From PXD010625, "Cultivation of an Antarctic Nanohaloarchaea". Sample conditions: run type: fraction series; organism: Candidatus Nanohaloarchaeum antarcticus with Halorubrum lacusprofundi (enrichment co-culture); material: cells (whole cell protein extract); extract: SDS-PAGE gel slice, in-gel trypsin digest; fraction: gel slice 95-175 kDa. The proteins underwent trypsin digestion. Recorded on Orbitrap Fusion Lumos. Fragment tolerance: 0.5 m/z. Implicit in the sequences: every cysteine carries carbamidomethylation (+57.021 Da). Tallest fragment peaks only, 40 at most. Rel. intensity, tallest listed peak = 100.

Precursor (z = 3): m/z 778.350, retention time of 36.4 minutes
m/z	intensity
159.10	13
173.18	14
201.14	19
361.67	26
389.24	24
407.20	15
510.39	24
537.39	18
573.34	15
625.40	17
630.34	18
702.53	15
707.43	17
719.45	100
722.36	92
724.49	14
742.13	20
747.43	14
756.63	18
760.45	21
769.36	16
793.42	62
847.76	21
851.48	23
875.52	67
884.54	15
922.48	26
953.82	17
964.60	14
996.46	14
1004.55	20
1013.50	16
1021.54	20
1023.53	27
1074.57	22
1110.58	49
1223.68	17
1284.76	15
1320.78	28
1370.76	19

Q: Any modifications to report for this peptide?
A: No.

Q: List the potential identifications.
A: GYWVDNDYPLSTEAPDFTSR - 99%

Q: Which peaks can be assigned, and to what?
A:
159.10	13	W immonium
173.18	14	?
201.14	19	?
361.67	26	y(6)²⁺
389.24	24	b(3)-H2O
407.20	15	b(3)
510.39	24	y(4)
537.39	18	?
573.34	15	?
625.40	17	y(5)
630.34	18	?
702.53	15	?
707.43	17	?
719.45	100	?
722.36	92	y(6)
724.49	14	?
742.13	20	?
747.43	14	?
756.63	18	?
760.45	21	?
769.36	16	?
793.42	62	y(7)
847.76	21	?
851.48	23	?
875.52	67	?
884.54	15	?
922.48	26	y(8)
953.82	17	?
964.60	14	?
996.46	14	b(8)-NH3
1004.55	20	?
1013.50	16	b(8)
1021.54	20	?
1023.53	27	y(9)
1074.57	22	?
1110.58	49	y(10)
1223.68	17	y(11) or b(10)
1284.76	15	?
1320.78	28	y(12)
1370.76	19	?

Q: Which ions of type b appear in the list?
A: b3 and b8.